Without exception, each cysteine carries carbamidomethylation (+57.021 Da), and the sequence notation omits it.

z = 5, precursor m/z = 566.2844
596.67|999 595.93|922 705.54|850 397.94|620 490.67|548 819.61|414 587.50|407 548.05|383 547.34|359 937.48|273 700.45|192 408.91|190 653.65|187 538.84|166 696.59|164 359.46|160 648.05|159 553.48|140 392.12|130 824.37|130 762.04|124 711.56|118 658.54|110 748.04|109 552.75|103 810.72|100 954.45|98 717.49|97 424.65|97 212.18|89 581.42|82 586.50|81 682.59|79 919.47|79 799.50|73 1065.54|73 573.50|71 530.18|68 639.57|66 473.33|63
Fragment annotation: 359.46 y6(2+), 408.91 y7(2+), 490.67 y8(2+), 547.34 y9(2+), 581.42 b5 or b11-H2O(2+), 595.93 y10(2+), 648.05 b12(2+), 653.65 y11(2+), 696.59 b13-H2O(2+), 700.45 y6-NH3, 705.54 b13(2+), 717.49 y6, 762.04 b14(2+), 799.50 y7-NH3, 810.72 b15-H2O(2+) or b15-NH3(2+), 819.61 b15(2+), 824.37 b7, 919.47 b8-H2O, 937.48 b8, 1065.54 b9
ID: TDLNHENLKGGDDLDPNYVLSSRVR [99%]
PTMs: none; Chemical formula: C119H191N37O43; Precursor mass error: -1.4 ppm; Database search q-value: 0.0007; Taxon: Pogona vitticeps; Measured neutral mass: 2826.386 Da; Residues the ladder does not order: T1-N7, G10-D12, L20-R25

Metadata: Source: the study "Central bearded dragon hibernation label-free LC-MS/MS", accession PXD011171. Sample from Pogona vitticeps. Enzyme used for proteolysis: trypsin. Acquired on Orbitrap Fusion Lumos. Fragments were measured at unit resolution, so match them within 0.5 m/z.